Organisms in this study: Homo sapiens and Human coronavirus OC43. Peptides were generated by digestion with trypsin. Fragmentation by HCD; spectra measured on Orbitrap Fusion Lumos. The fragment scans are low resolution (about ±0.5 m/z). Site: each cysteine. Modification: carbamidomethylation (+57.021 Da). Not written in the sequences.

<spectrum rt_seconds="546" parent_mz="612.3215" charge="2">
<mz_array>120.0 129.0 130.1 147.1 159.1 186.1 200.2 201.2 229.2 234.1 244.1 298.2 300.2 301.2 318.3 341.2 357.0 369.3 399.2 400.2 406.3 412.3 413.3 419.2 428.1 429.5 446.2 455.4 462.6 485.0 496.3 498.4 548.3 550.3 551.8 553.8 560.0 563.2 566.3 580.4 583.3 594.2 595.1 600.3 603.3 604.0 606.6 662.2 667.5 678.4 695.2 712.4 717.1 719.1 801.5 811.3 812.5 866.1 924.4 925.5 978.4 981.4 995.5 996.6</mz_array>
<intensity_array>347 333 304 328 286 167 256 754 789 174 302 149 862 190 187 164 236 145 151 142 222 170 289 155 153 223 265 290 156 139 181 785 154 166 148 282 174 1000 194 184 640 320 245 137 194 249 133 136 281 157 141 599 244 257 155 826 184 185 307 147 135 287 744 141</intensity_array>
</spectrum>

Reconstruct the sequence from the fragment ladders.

Precursor m/z 612.3215 at 2+ works out to 1222.628 Da neutral mass.

y series read C-terminus first; origin at water plus a proton (19.018):
y1 147.1: +128.1 = K/Q
y3 318.3: +171.2 = a gap that fits G + N (order open)
y4 446.2: +127.9 = K/Q
y5 583.3: +137.1 = H
y6 712.4: +129.1 = E
y7 811.3: +98.9 = V
y8 924.4: +113.1 = L/I
y9 995.5: +71.1 = A
Step from the last y ion to MH+: 228.1 = a gap that fits D + L/I, or E + V, or M + P, or N + N (order open)

b series, reading in from the N-terminus, initial value a proton (1.007):
b2 229.2: +228.2 = a gap that fits D + L/I, or E + V, or M + P, or N + N (order open)
b3 300.2: +71.0 = A
b4 413.3: +113.1 = L/I

What the steps support is <228.2>ALVEH(K/Q)<171.2>(K/Q); they leave the rest open. I and L are not distinguished.

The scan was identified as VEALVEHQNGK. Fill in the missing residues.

228.2 = VE (calculated 228.111)
171.2 = NG (calculated 171.064)
Whole peptide: calculated 1222.631 Da, measured 1222.628.

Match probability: 99%
Marked peaks: 147.1 (y1) | 318.3 (y3) | 446.2 (y4) | 583.3 (y5) | 712.4 (y6) | 811.3 (y7) | 406.3 (y7^2) | 924.4 (y8) | 995.5 (y9) | 498.4 (y9^2) | 563.2 (y10^2) | 229.2 (b2) | 300.2 (b3) | 413.3 (b4) | 129.0 (y1-18) | 186.1 (y2-18) | 566.3 (y5-17) | 201.2 (a2) | 603.3 (precursor-18^2) | 925.5 (y8 iso1) | 996.6 (y9 iso1)